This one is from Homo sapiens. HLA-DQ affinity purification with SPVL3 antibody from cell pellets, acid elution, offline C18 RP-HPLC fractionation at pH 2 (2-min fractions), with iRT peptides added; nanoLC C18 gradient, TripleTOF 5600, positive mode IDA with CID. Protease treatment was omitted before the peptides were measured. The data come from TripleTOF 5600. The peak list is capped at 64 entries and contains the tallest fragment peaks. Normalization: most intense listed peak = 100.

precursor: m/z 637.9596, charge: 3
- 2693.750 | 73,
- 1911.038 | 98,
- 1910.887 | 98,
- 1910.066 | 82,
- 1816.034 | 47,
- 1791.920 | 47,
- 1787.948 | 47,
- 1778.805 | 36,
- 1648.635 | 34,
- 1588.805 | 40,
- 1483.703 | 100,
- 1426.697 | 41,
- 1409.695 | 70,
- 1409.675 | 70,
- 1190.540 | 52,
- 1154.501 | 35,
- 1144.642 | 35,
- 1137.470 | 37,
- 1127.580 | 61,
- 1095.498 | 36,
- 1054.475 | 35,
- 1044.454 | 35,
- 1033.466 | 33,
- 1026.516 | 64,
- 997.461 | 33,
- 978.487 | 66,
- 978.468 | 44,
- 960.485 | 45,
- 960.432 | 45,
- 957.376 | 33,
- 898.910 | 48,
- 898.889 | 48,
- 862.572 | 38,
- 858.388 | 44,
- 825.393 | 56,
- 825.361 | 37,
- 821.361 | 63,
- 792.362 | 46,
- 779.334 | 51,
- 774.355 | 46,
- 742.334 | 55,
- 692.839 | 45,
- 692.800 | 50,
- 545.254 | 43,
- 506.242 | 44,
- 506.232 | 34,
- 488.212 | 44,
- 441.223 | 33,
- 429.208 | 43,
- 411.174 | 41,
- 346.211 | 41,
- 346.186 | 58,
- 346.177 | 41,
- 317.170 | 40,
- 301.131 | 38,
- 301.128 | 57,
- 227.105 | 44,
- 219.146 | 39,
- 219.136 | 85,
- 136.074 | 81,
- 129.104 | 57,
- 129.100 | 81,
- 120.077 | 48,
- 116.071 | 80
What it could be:
- HYQYLSWPDHGVPSEP | probable
Explained intensity: 25%
Cleavages seen: 6 of 15
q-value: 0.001
Protein: Tyrosine-protein phosphatase non-receptor type 6 (PTPN6, P29350)
Location: 411-426
Observed mass: 1910.857 Da
Matched peaks:
  1483.703 b12
  136.074 immonium Y
  116.071 y1
  825.393 b14-H2O^2
  742.334 b12^2
  1190.540 b9
  692.800 b11^2
  898.910 b15^2
  792.362 b6
  774.355 b6-H2O
  960.432 b7-H2O
  227.105 y2-H2O
  411.174 b3-H2O
  301.131 b2
  1778.805 b15-H2O